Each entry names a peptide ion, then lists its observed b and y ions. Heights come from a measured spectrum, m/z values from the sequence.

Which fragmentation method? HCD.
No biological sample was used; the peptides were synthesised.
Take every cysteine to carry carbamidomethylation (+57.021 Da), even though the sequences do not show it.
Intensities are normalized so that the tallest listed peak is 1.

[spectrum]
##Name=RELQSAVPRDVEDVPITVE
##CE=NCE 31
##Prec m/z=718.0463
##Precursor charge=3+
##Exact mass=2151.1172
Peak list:
148.060/0.20 "y1"
247.129/0.25 "y2"
348.177/0.10 "y3"
519.296/0.02 "b9++"
558.313/0.09 "y5"
657.382/0.02 "y6"
685.363/0.20 "b6"
748.379/0.62 "b13++"
772.409/0.03 "y7"
784.431/0.06 "b7"
797.913/1.00 "b14++"
846.439/0.02 "b15++"
902.981/0.37 "b16++"
953.505/0.13 "b17++"
1003.039/0.01 "b18++"

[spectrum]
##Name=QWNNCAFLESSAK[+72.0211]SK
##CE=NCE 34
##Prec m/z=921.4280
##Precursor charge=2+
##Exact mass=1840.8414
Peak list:
147.113/0.16 "y1"
234.145/0.59 "y2"
315.145/0.24 "b2"
429.188/0.11 "b3"
434.261/0.76 "y3"
461.248/0.10 "y8++"
505.298/0.41 "y4"
543.231/0.11 "b4"
592.330/0.48 "y5"
679.362/0.96 "y6"
808.405/0.98 "y7"
921.489/1.00 "y8"
1068.557/0.89 "y9"
1139.594/0.73 "y10"

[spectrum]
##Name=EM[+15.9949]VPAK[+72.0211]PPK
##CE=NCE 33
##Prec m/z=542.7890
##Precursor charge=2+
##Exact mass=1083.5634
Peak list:
147.113/0.58 "y1"
244.166/0.18 "y2"
277.085/0.40 "b2"
341.218/1.00 "y3"
355.216/0.27 "y6++"
376.154/0.07 "b3"
421.210/0.09 "b7++"
478.268/0.04 "y8++"
541.334/0.11 "y4"
612.372/0.05 "y5"
709.424/0.87 "y6"
744.360/0.04 "b6"
808.493/0.16 "y7"
841.412/0.04 "b7"
955.528/0.04 "y8"

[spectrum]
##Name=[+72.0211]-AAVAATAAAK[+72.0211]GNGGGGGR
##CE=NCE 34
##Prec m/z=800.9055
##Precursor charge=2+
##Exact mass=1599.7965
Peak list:
175.119/1.00 "y1"
215.103/0.04 "b2"
232.140/0.02 "y2"
314.171/0.07 "b3"
385.208/0.06 "b4"
456.245/0.03 "b5"
628.330/0.03 "b7"
631.291/0.06 "y8"
699.367/0.02 "b8"
902.444/0.06 "y10"
973.481/0.08 "y11"
1044.518/0.03 "y12"
1145.566/0.03 "y13"
1216.603/0.03 "y14"
1287.640/0.04 "y15"
1426.692/0.04 "b17"

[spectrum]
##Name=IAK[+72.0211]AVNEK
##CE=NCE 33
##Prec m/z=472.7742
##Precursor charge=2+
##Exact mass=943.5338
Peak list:
147.113/0.22 "y1"
185.128/0.27 "b2"
276.155/0.09 "y2"
335.200/0.01 "b6++"
380.714/0.24 "y6++"
385.245/0.23 "b3"
390.198/0.49 "y3"
416.232/0.12 "y7++"
456.282/0.02 "b4"
489.267/0.33 "y4"
560.304/0.95 "y5"
669.393/0.01 "b6"
760.420/0.80 "y6"
831.457/1.00 "y7"

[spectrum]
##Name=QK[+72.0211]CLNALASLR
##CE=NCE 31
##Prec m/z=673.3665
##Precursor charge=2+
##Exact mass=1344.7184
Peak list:
175.119/1.00 "y1"
280.182/0.01 "y5++"
288.203/0.11 "y2"
329.182/0.35 "b2"
358.673/0.19 "b5++"
375.235/0.26 "y3"
446.272/0.30 "y4"
559.356/0.20 "y5"
630.393/0.82 "y6"
744.436/0.77 "y7"
857.520/0.29 "y8"
900.461/0.07 "b7"
1058.530/0.09 "b9"

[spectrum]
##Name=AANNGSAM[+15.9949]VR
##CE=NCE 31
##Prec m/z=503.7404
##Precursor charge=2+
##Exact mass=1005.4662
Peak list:
143.081/0.75 "b2"
175.119/0.91 "y1"
257.124/0.17 "b3"
274.187/0.29 "y2"
290.150/0.03 "y5++"
318.660/0.02 "y6++"
371.167/0.12 "b4"
421.223/0.43 "y3"
428.189/0.06 "b5"
492.260/0.75 "y4"
579.292/0.66 "y5"
586.258/0.03 "b7"
636.313/1.00 "y6"
750.356/0.62 "y7"
832.362/0.02 "b9"
864.399/0.32 "y8"

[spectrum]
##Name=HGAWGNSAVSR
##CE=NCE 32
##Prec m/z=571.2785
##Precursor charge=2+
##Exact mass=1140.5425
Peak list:
175.119/0.29 "y1"
195.088/0.88 "b2"
262.151/0.07 "y2"
266.125/0.41 "b3"
361.219/0.06 "y3"
391.172/0.03 "b8++"
432.257/0.02 "y4"
452.204/0.03 "b4"
509.226/0.02 "b5"
519.289/0.03 "y5"
623.268/0.04 "b6"
633.331/0.05 "y6"
690.353/0.36 "y7"
710.300/0.01 "b7"
781.338/0.11 "b8"
876.432/0.66 "y8"
880.406/0.03 "b9"
947.469/0.49 "y9"
967.438/0.02 "b10"
1004.491/1.00 "y10"

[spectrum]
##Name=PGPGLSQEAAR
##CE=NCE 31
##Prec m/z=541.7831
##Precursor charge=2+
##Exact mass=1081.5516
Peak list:
155.081/0.24 "b2"
175.119/0.10 "y1"
246.156/0.02 "y2"
252.134/0.01 "b3"
287.651/0.01 "y5++"
309.156/0.06 "b4"
317.193/0.06 "y3"
387.709/0.01 "y7++"
416.220/0.01 "y8++"
422.240/0.05 "b5"
446.236/0.05 "y4"
464.746/1.00 "y9++"
493.257/0.24 "y10++"
509.272/0.01 "b6"
574.294/0.09 "y5"
637.330/0.01 "b7"
661.326/0.40 "y6"
774.410/0.10 "y7"
831.432/0.25 "y8"
837.410/0.01 "b9"
908.447/0.01 "b10"
928.485/0.20 "y9"
985.506/0.31 "y10"

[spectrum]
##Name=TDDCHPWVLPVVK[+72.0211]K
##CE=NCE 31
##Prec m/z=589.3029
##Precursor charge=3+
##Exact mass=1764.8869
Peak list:
147.113/0.17 "y1"
217.082/0.21 "b2"
321.713/0.56 "y5++"
332.109/0.05 "b3"
347.229/0.41 "y2"
378.255/0.04 "y6++"
446.297/0.31 "y3"
545.366/0.11 "y4"
569.355/0.05 "y9++"
629.198/0.01 "b5"
637.885/0.01 "y10++"
642.419/1.00 "y5"
755.503/0.10 "y6"
854.571/0.05 "y7"
1040.650/0.02 "y8"
1137.703/0.15 "y9"

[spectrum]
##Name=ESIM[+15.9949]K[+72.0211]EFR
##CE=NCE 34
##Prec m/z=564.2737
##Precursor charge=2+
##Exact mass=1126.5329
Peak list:
175.119/1.00 "y1"
217.082/0.19 "b2"
322.187/0.64 "y2"
330.166/0.06 "b3"
399.694/0.18 "y5++"
451.230/0.41 "y3"
456.236/0.07 "y6++"
477.201/0.07 "b4"
651.346/0.86 "y4"
798.381/0.60 "y5"
998.498/0.04 "y7"

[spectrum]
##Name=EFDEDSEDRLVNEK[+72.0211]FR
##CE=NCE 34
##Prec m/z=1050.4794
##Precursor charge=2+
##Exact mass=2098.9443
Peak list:
175.119/0.40 "y1"
277.118/0.02 "b2"
322.187/0.11 "y2"
392.145/0.06 "b3"
522.303/0.24 "y3"
567.325/0.88 "y8++"
624.838/0.24 "y9++"
651.346/0.11 "y4"
689.360/0.02 "y10++"
732.876/1.00 "y11++"
765.389/0.28 "y5"
790.389/0.15 "y12++"
854.910/0.54 "y13++"
864.457/0.19 "y6"
912.424/0.08 "y14++"
977.541/0.19 "y7"
985.958/0.18 "y15++"
1123.417/0.04 "b9"
1133.643/0.02 "y8"
1335.570/0.06 "b11"
1449.613/0.04 "b12"
1578.655/0.14 "b13"
1778.771/0.03 "b14"
1925.840/0.05 "b15"